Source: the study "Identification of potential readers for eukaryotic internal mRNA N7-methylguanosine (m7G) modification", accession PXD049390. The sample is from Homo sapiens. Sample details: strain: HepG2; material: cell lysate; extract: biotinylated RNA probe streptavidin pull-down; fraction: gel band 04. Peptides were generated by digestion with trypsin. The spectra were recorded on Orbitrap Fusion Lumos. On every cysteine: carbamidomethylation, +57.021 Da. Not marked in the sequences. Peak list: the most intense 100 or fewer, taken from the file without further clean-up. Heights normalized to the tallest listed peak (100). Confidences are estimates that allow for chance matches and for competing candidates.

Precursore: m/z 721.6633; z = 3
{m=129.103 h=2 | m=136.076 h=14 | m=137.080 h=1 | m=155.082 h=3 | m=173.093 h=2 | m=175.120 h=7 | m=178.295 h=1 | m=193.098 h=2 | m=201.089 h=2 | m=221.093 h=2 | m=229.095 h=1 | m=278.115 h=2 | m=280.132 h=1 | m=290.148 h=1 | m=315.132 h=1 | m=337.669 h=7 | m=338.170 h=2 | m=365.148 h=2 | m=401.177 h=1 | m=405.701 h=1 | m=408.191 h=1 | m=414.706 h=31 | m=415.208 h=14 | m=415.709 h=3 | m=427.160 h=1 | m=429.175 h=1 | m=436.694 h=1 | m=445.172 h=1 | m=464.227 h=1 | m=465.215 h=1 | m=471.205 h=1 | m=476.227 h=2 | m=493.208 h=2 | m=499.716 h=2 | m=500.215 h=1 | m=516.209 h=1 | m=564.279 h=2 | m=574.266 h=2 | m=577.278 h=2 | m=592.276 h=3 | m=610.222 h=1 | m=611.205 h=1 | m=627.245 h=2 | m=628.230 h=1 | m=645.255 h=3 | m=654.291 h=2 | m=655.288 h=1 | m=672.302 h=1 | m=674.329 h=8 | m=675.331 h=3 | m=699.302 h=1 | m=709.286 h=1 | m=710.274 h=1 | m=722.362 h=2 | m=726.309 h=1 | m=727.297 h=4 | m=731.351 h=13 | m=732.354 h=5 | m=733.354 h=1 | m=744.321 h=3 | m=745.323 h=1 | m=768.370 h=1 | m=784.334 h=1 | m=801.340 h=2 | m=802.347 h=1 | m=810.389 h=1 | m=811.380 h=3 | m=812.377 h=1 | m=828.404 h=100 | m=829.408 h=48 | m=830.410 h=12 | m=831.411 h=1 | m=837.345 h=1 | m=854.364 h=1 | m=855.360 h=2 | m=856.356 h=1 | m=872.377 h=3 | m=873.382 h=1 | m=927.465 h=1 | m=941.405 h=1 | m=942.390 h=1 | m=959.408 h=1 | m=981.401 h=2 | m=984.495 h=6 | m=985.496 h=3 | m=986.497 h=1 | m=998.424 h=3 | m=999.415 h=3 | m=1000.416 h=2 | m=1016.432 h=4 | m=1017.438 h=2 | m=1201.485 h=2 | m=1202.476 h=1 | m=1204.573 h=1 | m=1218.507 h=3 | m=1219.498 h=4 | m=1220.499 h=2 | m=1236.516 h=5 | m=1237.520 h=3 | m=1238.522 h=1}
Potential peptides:
  AENNSEVGASGYGVPGPTWDR (high, 99%)
PTMs: none | Chemical formula: C92H135N27O34 | Mass error: +0.7 ppm | Explained intensity: 90% | Bond coverage: 19 of 20
Annotation:
y1 175.120
y2 290.148
y3 476.227
y4 577.278
y5 674.329
y5²⁺ 337.669
y6 731.351
y7 828.404
y7²⁺ 414.706
y8 927.465
y9 984.495
y11 1204.573
b2 201.089
b3 315.132
b4 429.175
b5 516.209
b6 645.255
b7 744.321
b8 801.340
b9 872.377
b10 959.408
b11 1016.432
b13 1236.516
y7-H2O 810.389
y7-NH3 811.380
y7-H2O²⁺ 405.701
b6-H2O 627.245
b6-NH3 628.230
b7-H2O 726.309
b7-NH3 727.297
b9-H2O 854.364
b9-NH3 855.360
b10-H2O 941.405
b10-NH3 942.390
b11-H2O 998.424
b13-H2O 1218.507
b13-NH3 1219.498
a2 173.093
PG internal 155.082
GY-CO internal 193.098
GY internal 221.093
NN internal 229.095
GYG internal 278.115
SGYG internal 365.148
ENNS internal 445.172
PTWD internal 500.215
PGPTWD internal 654.291
imm. Y 136.076
imm. Y M+1 137.080
y5²⁺ M+1 338.170
y7²⁺ M+1 415.208
y7²⁺ M+2 415.709
y5 M+1 675.331
y6 M+1 732.354
y6 M+2 733.354
b7 M+1 745.323
b8 M+1 802.347
y7-NH3 M+1 812.377
y7 M+1 829.408
y7 M+2 830.410
y7 M+3 831.411
b9-NH3 M+1 856.356
b9 M+1 873.382
y9 M+1 985.496
y9 M+2 986.497
b11 M+1 1017.438
b13-NH3 M+1 1220.499
b13 M+1 1237.520
b13 M+2 1238.522